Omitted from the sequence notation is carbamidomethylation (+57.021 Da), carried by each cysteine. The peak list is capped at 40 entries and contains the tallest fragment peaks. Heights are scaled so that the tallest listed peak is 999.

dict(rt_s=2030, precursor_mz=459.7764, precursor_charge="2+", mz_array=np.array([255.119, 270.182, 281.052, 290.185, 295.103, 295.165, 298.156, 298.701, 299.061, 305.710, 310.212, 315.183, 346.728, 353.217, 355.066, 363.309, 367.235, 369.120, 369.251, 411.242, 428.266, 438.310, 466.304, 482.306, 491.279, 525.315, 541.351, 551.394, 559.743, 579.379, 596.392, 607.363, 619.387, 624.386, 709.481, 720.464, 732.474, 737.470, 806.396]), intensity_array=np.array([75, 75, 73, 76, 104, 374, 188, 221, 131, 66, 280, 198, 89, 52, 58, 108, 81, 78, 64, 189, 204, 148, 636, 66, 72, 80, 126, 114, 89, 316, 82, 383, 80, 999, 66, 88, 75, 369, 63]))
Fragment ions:
m/z 295.165: y2
m/z 298.156: b2-NH3
m/z 310.212: internal-LPV
m/z 315.183: b2
m/z 411.242: b3-NH3
m/z 428.266: b3
m/z 438.310: internal-KLPV
m/z 491.279: y4
m/z 525.315: b4
m/z 596.392: a5
m/z 607.363: b5-NH3
m/z 624.386: b5
m/z 732.474: y6
m/z 737.470: b6
First choice: WKLPVIY
Confidence: very strong, 98%
Mods: none
Precursor mass error: +0.8 ppm
Share of listed intensity explained: 55%
Backbone bonds with an ion: 6 of 6
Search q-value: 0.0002
From protein: Pyruvate dehydrogenase E1 component subunit alpha (pdhA, Q1D8Y8)
Peptide ends: one end was not made by the enzyme
Order not fixed by the main ion series: none

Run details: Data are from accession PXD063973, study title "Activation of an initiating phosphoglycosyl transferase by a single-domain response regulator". Biological source: Myxococcus xanthus DK 1622. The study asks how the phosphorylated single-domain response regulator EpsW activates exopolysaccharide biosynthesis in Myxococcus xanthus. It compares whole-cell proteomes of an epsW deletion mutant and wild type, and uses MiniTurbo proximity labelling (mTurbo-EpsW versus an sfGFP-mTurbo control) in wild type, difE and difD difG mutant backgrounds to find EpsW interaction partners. Recorded for this sample: strain: DK1622 background; material: cells. The proteins underwent trypsin digestion. The fragmentation method was HCD, and the measurements were made on Orbitrap Exploris 480.